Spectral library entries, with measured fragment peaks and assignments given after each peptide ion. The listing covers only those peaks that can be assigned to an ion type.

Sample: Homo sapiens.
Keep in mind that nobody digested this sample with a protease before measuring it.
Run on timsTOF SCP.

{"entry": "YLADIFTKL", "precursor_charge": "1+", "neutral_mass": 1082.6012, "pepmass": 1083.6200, "x": [230.155,249.159,260.190,277.156,300.158,348.195,359.204,361.245,377.221,413.238,445.212,447.225,463.221,508.313,548.310,558.293,576.307,603.383,621.399,695.373,723.370,736.415,806.406,807.463,824.417,920.563,1065.611], "ab": [3,18,4,24,13,9,5,4,5,10,3,8,100,46,51,5,37,3,19,6,5,10,5,17,9,3,12], "label": ["internal TK","a2","y2","b2","internal LAD","b3","internal FTK-H2O","y3","internal FTK","internal LADI","b4-H2O","internal ADIF","b4","y4","a5","b5-H2O","b5","y5-H2O","y5","a6","b6","y6","b7-H2O","y7","b7","y8","prec-H2O"]}
Assignment confidence: confident, 99%